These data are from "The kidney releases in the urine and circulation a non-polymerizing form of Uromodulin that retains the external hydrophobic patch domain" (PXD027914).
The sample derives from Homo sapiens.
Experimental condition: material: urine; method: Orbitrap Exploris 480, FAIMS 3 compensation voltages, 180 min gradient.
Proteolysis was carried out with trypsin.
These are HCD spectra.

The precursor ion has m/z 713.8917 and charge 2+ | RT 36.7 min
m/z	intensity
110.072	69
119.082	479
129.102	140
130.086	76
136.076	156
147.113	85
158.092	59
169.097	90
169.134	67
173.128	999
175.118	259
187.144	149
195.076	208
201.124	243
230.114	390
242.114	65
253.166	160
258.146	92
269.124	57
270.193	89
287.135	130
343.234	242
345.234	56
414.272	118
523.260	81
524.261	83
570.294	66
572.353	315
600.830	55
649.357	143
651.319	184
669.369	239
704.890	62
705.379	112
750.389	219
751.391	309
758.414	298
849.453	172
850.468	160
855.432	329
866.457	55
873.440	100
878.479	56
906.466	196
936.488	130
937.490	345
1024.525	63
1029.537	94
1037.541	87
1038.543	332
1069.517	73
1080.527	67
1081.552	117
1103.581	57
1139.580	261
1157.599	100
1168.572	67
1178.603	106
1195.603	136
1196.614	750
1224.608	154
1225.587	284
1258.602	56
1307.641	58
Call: LRQGVDADINGLR (99%)
PTMs: none
Monoisotopic mass: 1425.7688 Da
Error: +0.0 ppm
Bonds covered: 7 of 12
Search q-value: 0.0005
Source protein: Keratin, type I cytoskeletal 9 (KRT9, P35527)
Protein positions: 249-261
Measured neutral mass: 1425.769 Da
Marked peaks:
110.072	69	unknown
119.082	479	unknown
129.102	140	unknown
130.086	76	unknown
136.076	156	unknown
147.113	85	unknown
158.092	59	y1-NH3
169.097	90	unknown
169.134	67	unknown
173.128	999	unknown
175.118	259	y1
187.144	149	unknown
195.076	208	unknown
201.124	243	unknown
230.114	390	unknown
242.114	65	unknown
253.166	160	b2-NH3
258.146	92	unknown
269.124	57	unknown
270.193	89	b2
287.135	130	unknown
343.234	242	unknown
345.234	56	unknown
414.272	118	unknown
523.260	81	unknown
524.261	83	unknown
570.294	66	b11^2+
572.353	315	y5
600.830	55	unknown
649.357	143	unknown
651.319	184	unknown
669.369	239	b6
704.890	62	parent-H2O^2+
705.379	112	parent-NH3^2+
750.389	219	unknown
751.391	309	unknown
758.414	298	y7
849.453	172	unknown
850.468	160	unknown
855.432	329	b8
866.457	55	unknown
873.440	100	y8
878.479	56	unknown
906.466	196	unknown
936.488	130	unknown
937.490	345	unknown
1024.525	63	unknown
1029.537	94	y10
1037.541	87	unknown
1038.543	332	unknown
1069.517	73	unknown
1080.527	67	unknown
1081.552	117	unknown
1103.581	57	unknown
1139.580	261	b11
1157.599	100	y11
1168.572	67	unknown
1178.603	106	unknown
1195.603	136	unknown
1196.614	750	unknown
1224.608	154	unknown
1225.587	284	unknown
1258.602	56	unknown
1307.641	58	unknown